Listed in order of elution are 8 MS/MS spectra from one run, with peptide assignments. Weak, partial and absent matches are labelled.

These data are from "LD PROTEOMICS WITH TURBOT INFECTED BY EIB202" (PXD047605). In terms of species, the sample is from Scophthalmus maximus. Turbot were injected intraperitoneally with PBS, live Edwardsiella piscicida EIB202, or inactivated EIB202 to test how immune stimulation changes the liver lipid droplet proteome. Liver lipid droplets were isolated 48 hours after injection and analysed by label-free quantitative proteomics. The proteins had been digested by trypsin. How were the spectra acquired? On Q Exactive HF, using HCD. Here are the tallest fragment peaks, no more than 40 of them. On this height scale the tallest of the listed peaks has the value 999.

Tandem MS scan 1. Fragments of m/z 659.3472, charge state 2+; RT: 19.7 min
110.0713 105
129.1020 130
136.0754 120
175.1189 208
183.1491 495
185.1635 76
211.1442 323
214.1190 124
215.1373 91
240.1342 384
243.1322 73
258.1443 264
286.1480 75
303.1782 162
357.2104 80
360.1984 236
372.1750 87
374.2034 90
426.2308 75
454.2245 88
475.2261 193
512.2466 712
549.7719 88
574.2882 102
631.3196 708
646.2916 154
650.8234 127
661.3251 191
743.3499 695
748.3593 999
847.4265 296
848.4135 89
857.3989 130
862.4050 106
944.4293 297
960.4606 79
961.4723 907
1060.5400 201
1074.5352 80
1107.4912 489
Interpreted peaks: y1 175.1189 | y2 303.1782 | y3 360.1984 | y4 475.2261 | y5 574.2882 | y6 661.3251 | y7 748.3593 | y8 847.4265 | y9 961.4723 | y10 1060.5400 | b3 258.1443 | b4 357.2104 | y2-17 286.1480 | b3-18 240.1342 | b5-17 454.2245 | p-17^2 650.8234 | internal-VN 214.1190
Best hit: GSIVNVSSVN[+0.9840]GQR
Assignment confidence: 90%
Modifications: deamidation on N10
Formula: C53H92N18O21
Residues whose order the peaks leave open: G1-I3

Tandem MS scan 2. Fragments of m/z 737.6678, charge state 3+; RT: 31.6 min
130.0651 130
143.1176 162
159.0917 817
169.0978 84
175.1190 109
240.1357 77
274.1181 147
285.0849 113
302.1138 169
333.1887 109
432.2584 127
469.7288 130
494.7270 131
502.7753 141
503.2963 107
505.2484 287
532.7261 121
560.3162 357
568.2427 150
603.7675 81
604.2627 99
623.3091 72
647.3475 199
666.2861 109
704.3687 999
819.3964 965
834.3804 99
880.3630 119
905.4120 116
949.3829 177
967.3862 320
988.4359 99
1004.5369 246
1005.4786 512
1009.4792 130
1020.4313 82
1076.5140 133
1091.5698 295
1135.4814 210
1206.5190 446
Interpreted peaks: y1 175.1190 | y3 333.1887 | y4 432.2584 | y5 503.2963 | y6 560.3162 | y7 647.3475 | y8 704.3687 | y9 819.3964 | y10 1005.4786 | y11 1076.5140 | b2 302.1138 | b7 880.3630 | b8 967.3862 | b9^2 532.7261 | b10 1135.4814 | b10^2 568.2427 | b11 1206.5190 | b11^2 603.7675 | y10-17^2 494.7270 | b8-18 949.3829 | a2 274.1181 | internal-PA 169.0978 | internal-PAA 240.1357 | internal-PHQSES 666.2861 | immonium W 159.0917
Best hit: DWPHQSESPAAWN[+0.9840]GSGAVSAR
Assignment confidence: 99%
Modifications: deamidation on N13
Formula: C95H135N29O33
Residues whose order the peaks leave open: D1-W2, P3-E7, S19-A20

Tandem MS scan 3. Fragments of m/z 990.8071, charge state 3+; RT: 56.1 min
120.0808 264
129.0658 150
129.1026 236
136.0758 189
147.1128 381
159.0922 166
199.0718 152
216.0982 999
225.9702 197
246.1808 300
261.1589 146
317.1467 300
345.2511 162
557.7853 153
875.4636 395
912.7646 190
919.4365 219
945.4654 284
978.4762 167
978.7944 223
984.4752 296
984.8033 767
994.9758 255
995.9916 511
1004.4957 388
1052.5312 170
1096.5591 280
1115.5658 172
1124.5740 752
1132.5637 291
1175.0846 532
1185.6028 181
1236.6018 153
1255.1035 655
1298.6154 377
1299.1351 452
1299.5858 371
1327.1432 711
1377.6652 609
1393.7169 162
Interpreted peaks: y1 147.1128 | y2 246.1808 | y3 345.2511 | y8 875.4636 | y9 1004.4957 | y10 1132.5637 | y16^2 945.4654 | y17^2 995.9916 | y18^2 1052.5312 | y20^2 1124.5740 | y21^2 1175.0846 | y22^2 1255.1035 | y23^2 1298.6154 | y24^2 1327.1432 | y25^2 1377.6652 | b2 216.0982 | b3 317.1467 | b17^2 919.4365 | y1-18 129.1026 | y10-18^2 557.7853 | y20-18^2 1115.5658 | b2-17 199.0718 | p-18^3 984.4752 | p-17^3 984.8033 | internal-LF 261.1589 | immonium F 120.0808
Best hit: TNTGSC[+57.0215]TGSLTRPEDLFQEGC[+57.0215]EALVVK at M+1
Assignment confidence: 99%
Modifications: carbamidomethylation on C6 and carbamidomethylation on C21
Formula: C123H201N35O46S2
Residues whose order the peaks leave open: T1-N2, G8-S9, R12-F17, G20-L24

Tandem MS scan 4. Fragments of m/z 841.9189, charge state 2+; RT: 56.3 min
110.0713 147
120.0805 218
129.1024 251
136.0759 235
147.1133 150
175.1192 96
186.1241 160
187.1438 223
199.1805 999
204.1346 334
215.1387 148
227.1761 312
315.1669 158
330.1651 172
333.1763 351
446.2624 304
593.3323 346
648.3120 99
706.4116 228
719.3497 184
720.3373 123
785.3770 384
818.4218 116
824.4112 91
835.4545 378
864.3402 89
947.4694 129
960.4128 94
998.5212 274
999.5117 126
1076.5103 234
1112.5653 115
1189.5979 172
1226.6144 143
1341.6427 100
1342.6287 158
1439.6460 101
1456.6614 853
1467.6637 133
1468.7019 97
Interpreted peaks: y1 175.1192 | y5 648.3120 | y6 719.3497 | y7 818.4218 | y8 947.4694 | y9 1076.5103 | y10 1189.5979 | y12 1467.6637 | b2 215.1387 | b3 330.1651 | a2 187.1438 | immonium Y 136.0759
Best hit: TIDYLEEVAIEC[+57.0215]AR at M+1
Assignment confidence: 90%
Modifications: carbamidomethylation on C12
Formula: C72H116N18O26S
Residues whose order the peaks leave open: T1-I2, I10-A13

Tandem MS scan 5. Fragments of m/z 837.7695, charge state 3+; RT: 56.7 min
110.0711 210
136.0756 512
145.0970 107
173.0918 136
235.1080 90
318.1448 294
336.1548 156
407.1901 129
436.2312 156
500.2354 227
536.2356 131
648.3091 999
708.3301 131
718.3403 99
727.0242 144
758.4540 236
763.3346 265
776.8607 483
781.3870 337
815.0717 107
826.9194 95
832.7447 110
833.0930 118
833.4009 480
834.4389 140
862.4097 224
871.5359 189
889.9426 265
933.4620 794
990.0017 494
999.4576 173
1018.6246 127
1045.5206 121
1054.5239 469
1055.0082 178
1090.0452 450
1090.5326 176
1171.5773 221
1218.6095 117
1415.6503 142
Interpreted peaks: y7 758.4540 | y8 871.5359 | y9 1018.6246 | b8 834.4389 | b7-17 718.3403 | immonium H 110.0711
Best hit: LGEHNIAVNEGTEQFINSAVVIR at M+1
Assignment confidence: 35%
Alternatives: LGEHNIAVN[+0.9840]EGTEQFINSAVVIR, 20%

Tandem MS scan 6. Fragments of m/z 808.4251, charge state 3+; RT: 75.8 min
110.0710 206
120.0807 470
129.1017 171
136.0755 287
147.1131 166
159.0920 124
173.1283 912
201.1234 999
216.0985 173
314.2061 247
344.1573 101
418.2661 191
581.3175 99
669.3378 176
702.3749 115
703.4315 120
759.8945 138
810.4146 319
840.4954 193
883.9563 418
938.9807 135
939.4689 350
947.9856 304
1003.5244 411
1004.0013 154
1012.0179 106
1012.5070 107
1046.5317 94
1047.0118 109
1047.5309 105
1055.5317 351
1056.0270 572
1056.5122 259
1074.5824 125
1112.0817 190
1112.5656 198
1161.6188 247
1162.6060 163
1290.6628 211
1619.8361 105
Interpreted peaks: y1 147.1131 | y4 418.2661 | y7 703.4315 | y8 840.4954 | y10 1074.5824 | y11 1161.6188 | y11^2 581.3175 | y12 1290.6628 | y13^2 702.3749 | y14^2 759.8945 | y15 1619.8361 | y15^2 810.4146 | y16^2 883.9563 | y17^2 947.9856 | y18^2 1012.0179 | y19^2 1055.5317 | y20^2 1112.0817 | b2 201.1234 | b3 314.2061 | y1-18 129.1017 | y17-18^2 938.9807 | y17-17^2 939.4689 | y19-18^2 1046.5317 | y19-17^2 1047.0118 | a2 173.1283 | internal-SQ 216.0985 | internal-SQQ 344.1573 | immonium H 110.0710 | immonium F 120.0807 | immonium Y 136.0755 | y19^2 iso1 1056.0270
Best hit: SLLSQQFTDLESAYHSVVGLTK
Assignment confidence: 99%
Modifications: none
Formula: C108H171N27O36
Cleavage: one end was not made by the enzyme
Residues whose order the peaks leave open: S1-L2, A13-Y14, S16-V18, G19-T21

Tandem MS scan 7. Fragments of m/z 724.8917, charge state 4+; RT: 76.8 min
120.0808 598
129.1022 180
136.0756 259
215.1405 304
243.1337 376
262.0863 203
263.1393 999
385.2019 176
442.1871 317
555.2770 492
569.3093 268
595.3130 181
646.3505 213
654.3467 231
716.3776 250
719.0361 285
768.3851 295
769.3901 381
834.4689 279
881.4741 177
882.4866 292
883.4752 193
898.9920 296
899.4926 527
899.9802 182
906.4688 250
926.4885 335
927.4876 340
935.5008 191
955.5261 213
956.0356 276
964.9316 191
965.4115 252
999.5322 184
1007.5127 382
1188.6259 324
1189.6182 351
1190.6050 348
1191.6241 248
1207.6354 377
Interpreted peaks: y6 646.3505 | y9 899.4926 | y9-18 881.4741 | b16-17^2 926.4885 | immonium F 120.0808
Best hit: KHLTTSVVEEFFSHLIQPGVADAITR at M+1
Assignment confidence: 60%

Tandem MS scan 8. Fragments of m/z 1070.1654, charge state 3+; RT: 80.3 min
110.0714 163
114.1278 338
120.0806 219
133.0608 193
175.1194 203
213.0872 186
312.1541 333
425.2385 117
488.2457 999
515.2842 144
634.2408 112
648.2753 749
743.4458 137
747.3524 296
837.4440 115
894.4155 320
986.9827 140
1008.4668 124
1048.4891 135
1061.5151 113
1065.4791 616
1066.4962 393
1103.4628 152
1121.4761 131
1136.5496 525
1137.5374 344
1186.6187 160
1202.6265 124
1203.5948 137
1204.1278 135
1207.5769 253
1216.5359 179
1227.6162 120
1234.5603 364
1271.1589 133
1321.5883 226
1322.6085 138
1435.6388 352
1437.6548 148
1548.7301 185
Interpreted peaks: y1 175.1194 | y4 488.2457 | y5 648.2753 | y6 747.3524 | y7 894.4155 | y8 1008.4668 | y9 1065.4791 | y12 1321.5883 | y13 1435.6388 | y14 1548.7301 | y18^2 986.9827 | b5 634.2408 | b10 1121.4761 | b11 1234.5603 | b10-18 1103.4628 | b11-18 1216.5359 | internal-PD 213.0872 | internal-PDV 312.1541 | internal-LPDV 425.2385 | immonium F 120.0806
Best hit: C[+57.0215]VDQMESLTGLPDVIINNAAGNFVC[+57.0215]PSER at M+2
Assignment confidence: 90%
Modifications: carbamidomethylation on C1 and carbamidomethylation on C25
Formula: C134H216N38O47S3
Residues whose order the peaks leave open: C1-M5, E6-G10, P12-I15, N18-A20, P26-E28